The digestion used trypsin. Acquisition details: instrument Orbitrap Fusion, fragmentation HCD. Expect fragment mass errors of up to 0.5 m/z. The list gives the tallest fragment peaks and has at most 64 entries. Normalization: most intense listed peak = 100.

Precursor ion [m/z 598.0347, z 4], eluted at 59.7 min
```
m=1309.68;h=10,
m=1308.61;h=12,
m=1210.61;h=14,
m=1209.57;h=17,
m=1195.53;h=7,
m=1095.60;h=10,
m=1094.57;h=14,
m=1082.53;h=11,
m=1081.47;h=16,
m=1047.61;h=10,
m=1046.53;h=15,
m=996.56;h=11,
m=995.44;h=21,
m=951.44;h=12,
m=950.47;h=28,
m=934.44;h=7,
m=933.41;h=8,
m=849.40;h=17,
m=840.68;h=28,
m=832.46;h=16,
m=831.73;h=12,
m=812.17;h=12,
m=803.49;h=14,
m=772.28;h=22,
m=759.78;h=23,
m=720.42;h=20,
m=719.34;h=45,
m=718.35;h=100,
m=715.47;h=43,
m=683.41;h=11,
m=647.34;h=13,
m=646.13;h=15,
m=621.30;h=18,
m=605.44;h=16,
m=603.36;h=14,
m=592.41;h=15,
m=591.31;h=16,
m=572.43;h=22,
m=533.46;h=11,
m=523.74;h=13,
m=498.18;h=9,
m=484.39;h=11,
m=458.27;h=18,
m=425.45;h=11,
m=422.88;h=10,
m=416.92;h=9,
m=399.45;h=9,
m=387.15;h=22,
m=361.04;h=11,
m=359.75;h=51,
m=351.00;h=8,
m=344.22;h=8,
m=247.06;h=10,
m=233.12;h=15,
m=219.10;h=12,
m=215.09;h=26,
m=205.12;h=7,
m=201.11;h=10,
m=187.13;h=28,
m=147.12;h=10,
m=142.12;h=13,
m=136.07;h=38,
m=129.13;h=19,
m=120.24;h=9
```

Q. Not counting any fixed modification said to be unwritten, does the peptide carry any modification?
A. No reportable modification.

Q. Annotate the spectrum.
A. 147.12 (y(1)); 387.15 (y(3)); 458.27 (y(4)); 621.30 (y(5)); 718.35 (y(6)); 359.75 (y(6)^2); 849.40 (y(7)); 425.45 (y(7)^2); 950.47 (y(8)); 1081.47 (y(9)); 215.09 (b(2)); 1046.53 (b(9)); 523.74 (b(9)^2); 1209.57 (b(10)); 605.44 (b(10)^2); 1308.61 (b(11)); 129.13 (y(1)-H2O); 233.12 (y(2)-NH3); 933.41 (y(8)-NH3); 344.22 (b(3)-H2O); 187.13 (a(2)); 120.24 (imm(F)); 136.07 (imm(Y)); 719.34 (y(6) iso1); 951.44 (y(8) iso1); 1047.61 (b(9) iso1); 1082.53 (y(9) iso1); 1210.61 (b(10) iso1); 1309.68 (b(11) iso1)

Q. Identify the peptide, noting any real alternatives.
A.
1. LTFLNRGEDYVMTMPYAHCK, 0.99

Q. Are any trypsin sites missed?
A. After R6; 1 in total.

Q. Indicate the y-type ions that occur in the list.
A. y1, y3, y4, y5, y6, y7, y8 and y9.

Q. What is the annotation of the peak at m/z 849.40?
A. The peak at m/z 849.40 is the ion y(7), which here means the last 7 residues (MPYAHCK), charge 1+.

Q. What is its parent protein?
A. Oxysterol-binding protein-related protein 8 (Osbpl8, B9EJ86), residues 557 to 576.